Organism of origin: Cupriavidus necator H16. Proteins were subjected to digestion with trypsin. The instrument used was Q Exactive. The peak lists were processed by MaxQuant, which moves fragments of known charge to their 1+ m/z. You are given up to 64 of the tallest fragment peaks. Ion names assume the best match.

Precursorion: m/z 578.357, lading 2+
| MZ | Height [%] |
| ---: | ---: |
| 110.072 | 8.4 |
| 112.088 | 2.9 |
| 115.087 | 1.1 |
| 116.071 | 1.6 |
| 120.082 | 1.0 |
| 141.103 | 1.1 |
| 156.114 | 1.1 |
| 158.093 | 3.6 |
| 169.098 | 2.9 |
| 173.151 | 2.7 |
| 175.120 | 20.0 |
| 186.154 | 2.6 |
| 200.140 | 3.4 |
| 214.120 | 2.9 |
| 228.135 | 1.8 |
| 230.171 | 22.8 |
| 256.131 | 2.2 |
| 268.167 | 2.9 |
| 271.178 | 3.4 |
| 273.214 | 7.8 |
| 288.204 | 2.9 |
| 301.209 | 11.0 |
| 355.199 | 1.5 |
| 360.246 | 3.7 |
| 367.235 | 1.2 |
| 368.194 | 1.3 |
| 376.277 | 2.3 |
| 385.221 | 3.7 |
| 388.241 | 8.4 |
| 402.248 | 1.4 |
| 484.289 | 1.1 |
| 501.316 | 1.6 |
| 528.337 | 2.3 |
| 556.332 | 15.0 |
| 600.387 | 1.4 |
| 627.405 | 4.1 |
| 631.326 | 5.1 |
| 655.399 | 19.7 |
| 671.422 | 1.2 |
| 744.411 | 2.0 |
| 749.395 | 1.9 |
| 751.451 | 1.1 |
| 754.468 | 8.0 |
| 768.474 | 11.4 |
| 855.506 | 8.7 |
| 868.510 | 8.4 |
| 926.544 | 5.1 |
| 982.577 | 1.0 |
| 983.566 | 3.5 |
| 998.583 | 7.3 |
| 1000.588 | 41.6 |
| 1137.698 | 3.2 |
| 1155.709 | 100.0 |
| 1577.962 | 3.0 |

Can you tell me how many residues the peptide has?
The peptide is 9 residues long.

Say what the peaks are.
112.09 (imm(R-NH3)); 158.09 (y1-NH3); 175.12 (y1); 230.17 (tag ion); 256.13 (int. SPA); 268.17 (int. PAV); 271.18 (y2-NH3); 273.21 (a1); 288.20 (y2); 301.21 (b1); 355.20 (int. SPAV); 360.25 (a2); 367.24 (int. PAVV); 385.22 (y3-NH3); 388.24 (b2); 402.25 (y3); 484.29 (y4-NH3); 501.32 (y4); 528.34 (a4); 556.33 (b4); 600.39 (y5); 627.41 (a5); 655.40 (b5); 671.42 (y6); 751.45 (y7-NH3); 754.47 (b6); 768.47 (y7); 855.51 (y8); 868.51 (b7); 1155.71 (precursor)

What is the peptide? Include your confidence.
[TMT6plex]-ASPAVVNIR
Assignment confidence: confident, 99%
Also possible: n/a